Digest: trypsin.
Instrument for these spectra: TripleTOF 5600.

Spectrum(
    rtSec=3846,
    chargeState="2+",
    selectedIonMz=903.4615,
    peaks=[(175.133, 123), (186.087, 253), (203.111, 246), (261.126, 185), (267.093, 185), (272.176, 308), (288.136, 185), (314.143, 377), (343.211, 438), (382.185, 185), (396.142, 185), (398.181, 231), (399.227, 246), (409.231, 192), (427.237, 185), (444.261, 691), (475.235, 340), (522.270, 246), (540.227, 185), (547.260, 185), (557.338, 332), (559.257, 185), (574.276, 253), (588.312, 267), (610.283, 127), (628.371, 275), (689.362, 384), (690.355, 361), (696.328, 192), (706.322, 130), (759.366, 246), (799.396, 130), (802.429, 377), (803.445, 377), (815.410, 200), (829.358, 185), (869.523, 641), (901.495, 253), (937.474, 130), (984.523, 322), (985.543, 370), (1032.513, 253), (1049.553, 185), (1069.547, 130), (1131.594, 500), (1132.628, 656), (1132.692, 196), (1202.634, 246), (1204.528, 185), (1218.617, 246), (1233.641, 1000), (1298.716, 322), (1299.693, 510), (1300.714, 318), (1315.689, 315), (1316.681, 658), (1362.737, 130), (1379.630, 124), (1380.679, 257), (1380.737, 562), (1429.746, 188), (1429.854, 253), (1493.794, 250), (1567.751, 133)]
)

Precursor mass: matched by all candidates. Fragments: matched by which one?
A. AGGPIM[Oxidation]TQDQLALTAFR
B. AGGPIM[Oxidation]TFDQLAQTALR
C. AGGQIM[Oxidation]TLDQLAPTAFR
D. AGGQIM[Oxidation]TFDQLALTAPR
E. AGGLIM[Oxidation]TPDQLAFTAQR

The answer is D. Tally of matched b and y ions: 1 for A, 1 for B, 6 for C, 12 for D and 2 for E.

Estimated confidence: almost certain
Peak assignments: b3 (186.087), y2 (272.176), b4 (314.143), y3 (343.211), b5 (427.237), y4 (444.261), y5 (557.338), b6 (574.276), y6 (628.371), y12++ (690.355), y8 (869.523), y10 (1131.594)